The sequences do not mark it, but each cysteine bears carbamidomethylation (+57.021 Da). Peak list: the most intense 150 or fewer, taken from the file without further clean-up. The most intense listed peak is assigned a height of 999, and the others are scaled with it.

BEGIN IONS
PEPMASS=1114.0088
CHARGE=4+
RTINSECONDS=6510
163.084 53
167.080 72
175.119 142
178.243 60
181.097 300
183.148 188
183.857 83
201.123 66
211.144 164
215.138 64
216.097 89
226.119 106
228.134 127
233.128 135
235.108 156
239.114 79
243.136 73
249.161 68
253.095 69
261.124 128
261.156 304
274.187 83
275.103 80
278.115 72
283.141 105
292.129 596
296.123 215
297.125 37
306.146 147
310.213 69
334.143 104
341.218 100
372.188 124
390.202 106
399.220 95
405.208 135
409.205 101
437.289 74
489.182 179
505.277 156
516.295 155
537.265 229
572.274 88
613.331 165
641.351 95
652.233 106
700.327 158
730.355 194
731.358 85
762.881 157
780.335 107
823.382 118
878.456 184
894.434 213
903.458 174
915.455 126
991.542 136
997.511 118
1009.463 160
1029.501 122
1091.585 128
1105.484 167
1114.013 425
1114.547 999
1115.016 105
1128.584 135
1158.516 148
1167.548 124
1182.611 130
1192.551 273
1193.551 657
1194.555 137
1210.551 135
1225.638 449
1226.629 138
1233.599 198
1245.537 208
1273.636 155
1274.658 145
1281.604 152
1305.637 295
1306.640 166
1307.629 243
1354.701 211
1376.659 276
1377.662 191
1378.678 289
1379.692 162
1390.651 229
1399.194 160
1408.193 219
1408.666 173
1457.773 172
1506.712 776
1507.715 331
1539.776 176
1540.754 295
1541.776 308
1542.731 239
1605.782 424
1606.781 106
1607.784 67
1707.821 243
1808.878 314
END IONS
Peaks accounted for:
- b2+, 292.129
- prec++++, 1114.013
- y2+, 261.156
- y4+, 537.265
- y10+, 1245.537
- y5+, 700.327
- b12++, 762.881
- y9+, 1158.516
- b3+, 405.208
- b9-H2O+, 1091.585
- y3-H2O+, 372.188
- y3+, 390.202
- b2-NH3+, 275.103
Sequence: YQINILHNLYHDFWYSKPDPYENQESSQENYFENK
Est. probability: 0.90
Modified residues: none; Molecular formula: C204H278N50O64; Mass error: +0.6 ppm; Intensity explained: 15%; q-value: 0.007; Precursor neutral mass: 4452.006 Da; Residues whose order the peaks leave open: Y1-Q2, N4-D12, F13-E25, S27-N30, N34-K35

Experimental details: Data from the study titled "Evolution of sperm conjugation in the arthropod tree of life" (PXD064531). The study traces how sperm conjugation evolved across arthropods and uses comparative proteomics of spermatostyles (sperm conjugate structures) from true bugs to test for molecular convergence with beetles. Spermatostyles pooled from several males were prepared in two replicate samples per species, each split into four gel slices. The digesting enzyme was trypsin. Data were collected on Orbitrap Fusion Lumos.